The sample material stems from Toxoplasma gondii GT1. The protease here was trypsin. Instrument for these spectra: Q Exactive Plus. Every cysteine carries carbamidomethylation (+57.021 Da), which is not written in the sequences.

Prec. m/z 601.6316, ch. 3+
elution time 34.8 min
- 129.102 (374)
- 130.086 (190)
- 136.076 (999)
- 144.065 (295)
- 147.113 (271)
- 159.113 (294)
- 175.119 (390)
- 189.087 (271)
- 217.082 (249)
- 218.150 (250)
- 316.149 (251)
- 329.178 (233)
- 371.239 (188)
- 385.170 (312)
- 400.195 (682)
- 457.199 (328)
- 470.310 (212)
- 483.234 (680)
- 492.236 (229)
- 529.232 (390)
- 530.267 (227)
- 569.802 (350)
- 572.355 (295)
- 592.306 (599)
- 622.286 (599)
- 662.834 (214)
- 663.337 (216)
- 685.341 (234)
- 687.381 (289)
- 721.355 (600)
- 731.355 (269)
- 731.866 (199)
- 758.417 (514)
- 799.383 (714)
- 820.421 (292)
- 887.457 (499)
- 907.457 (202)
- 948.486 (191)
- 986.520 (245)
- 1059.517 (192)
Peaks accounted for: y1+ +K = 147.11 | y2+ +A = 218.15 | y6+ = 622.29 | y7+ +V = 721.36 | y8+ +V = 820.42 | y9+ +S = 907.46 | b5+ = 685.34 | b6+ +N = 799.38 | b6++ = 400.20 | b8++ +PS = 492.24 | b12++ = 663.34 | y1-H2O+ = 129.10 | y1-NH3+ = 130.09 | y3-H2O+ = 329.18 | b8-H2O++ = 483.23 | imm Y = 136.08
Best match: HRYEVNPSVVGSMEAK (0.99)
Chemical formula: C77H123N23O25S | Calculated mass: 1801.8781 Da | Bonds covered: 9 of 15 | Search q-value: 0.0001 | From protein: CTP synthase (TGGT1_299210, A0A125YWQ6) | Residues the ladder does not order: H1-V5, G11-S12, M13-E14